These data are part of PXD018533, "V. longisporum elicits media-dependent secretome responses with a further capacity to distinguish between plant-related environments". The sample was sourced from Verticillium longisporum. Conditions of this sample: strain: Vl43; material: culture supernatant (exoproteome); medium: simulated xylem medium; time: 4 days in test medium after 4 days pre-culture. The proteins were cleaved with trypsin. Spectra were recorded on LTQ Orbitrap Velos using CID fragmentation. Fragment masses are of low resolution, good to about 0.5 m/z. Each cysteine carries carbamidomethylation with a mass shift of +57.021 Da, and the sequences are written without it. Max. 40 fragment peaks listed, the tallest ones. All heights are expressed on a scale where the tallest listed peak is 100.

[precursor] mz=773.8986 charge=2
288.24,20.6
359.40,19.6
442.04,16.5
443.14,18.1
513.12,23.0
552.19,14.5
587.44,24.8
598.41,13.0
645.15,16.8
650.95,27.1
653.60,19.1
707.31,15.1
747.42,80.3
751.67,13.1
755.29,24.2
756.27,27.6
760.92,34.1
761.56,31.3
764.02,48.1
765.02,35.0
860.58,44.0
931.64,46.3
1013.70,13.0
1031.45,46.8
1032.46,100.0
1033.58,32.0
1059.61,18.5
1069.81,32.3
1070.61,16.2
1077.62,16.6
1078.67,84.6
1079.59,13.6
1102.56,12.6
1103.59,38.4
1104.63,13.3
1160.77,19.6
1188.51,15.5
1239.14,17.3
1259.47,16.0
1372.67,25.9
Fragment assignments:
- 359.40: y3
- 587.44: y5
- 747.42: y6
- 860.58: y7
- 931.64: y8
- 1059.61: y9
- 1160.77: y10
- 1188.51: b11
- 1372.67: b13
- 650.95: y12-18^2
- 598.41: b6-18
- 288.24: y2 or a3
Hits: {"VESATQAICDLALR": "99%"}
Modified residues: only the fixed ones; Formula: C64H111N19O23S; Monoisotopic mass: 1545.7821 Da; Share of listed intensity explained: 31%; Backbone bonds with an ion: 8 of 13; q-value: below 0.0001; Order not fixed by the main ion series: V1-A4, D10-L11, A12-L13